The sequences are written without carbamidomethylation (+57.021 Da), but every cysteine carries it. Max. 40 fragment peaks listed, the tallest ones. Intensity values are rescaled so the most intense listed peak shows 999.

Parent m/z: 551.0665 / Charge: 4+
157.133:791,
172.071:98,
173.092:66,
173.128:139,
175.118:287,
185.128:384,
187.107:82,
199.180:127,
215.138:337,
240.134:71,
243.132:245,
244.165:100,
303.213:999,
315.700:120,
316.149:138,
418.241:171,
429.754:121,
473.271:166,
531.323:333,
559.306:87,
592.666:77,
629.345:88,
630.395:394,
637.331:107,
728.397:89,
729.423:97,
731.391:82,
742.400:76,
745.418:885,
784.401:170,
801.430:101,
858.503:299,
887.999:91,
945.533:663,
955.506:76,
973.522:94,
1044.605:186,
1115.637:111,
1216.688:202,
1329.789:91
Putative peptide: ALLETSEKITAVSLDVLDKR
Probability: 0.99
Modified residues: none; Molecular formula: C96H169N25O33; Matched intensity: 81%; Bond coverage: 13 of 19; Species: Homo sapiens; Neutral mass: 2200.237 Da
Fragment annotation: {"157.133": "a2", "173.092": "TA internal", "175.118": "y1", "185.128": "b2", "187.107": "VS internal", "215.138": "IT internal", "243.132": "LE internal", "303.213": "y2", "315.700": "y5++", "316.149": "SLD internal", "418.241": "y3", "429.754": "y7++", "473.271": "y8++", "531.323": "y4", "630.395": "y5", "728.397": "y6-NH3", "745.418": "y6", "858.503": "y7", "887.999": "y16++", "945.533": "y8", "1044.605": "y9", "1115.637": "y10", "1216.688": "y11"}

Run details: The sample analysed here came from Homo sapiens. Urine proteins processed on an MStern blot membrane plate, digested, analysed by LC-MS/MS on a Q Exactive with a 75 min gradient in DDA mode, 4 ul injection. Sample details: material: urine; method: MStern blot, Q Exactive, 75 min gradient, DDA. Digested with trypsin. The fragments were produced by HCD.